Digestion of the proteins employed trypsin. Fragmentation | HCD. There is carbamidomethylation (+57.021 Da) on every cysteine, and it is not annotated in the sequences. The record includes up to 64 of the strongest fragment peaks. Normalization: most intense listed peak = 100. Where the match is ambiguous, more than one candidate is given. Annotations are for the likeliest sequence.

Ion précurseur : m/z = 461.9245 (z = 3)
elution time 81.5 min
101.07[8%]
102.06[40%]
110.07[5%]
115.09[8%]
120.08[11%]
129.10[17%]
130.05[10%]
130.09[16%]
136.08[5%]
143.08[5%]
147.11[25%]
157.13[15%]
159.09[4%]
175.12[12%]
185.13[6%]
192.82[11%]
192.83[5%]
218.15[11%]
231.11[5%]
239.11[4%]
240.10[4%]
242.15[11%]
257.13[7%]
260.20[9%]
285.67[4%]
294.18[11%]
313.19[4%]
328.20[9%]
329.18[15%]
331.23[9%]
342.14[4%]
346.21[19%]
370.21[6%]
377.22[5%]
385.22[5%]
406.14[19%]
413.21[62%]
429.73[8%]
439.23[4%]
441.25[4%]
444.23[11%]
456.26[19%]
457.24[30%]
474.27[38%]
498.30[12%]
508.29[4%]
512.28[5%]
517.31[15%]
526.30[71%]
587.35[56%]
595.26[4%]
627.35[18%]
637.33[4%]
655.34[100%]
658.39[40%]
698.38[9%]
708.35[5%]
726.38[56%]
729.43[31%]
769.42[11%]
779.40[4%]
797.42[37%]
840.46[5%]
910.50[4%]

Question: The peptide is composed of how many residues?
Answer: 12 amino acid residues.

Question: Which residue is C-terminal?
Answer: Lysine (K)

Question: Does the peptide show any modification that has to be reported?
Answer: Yes; carbamylation on the N-terminus.

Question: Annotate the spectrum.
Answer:
ion	m/z
y1	147.11
y2	218.15
y3	346.21
y4	474.27
y5	587.35
y5^2	294.18
y6	658.39
y7	729.43
b5	655.34
b6	726.38
b7	797.42
b8	910.50
y1-17	130.09
y3-18	328.20
y3-17	329.18
y4-18	456.26
y4-17	457.24
y5-17^2	285.67
y8-17	840.46
b5-18	637.33
b7-18	779.40
a1	129.10
a5	627.35
a6	698.38
a7	769.42
int. AA-28	115.09
int. AA	143.08
int. AL-28	157.13
int. AL	185.13
int. LQ	242.15
int. QQ	257.13
int. LQA	313.19
int. LQQ	370.21
int. ALQQ	441.25
imm. Q	101.07
imm. E	102.06

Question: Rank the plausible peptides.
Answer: [Carbamyl]-LQELQAALQQAK 0.99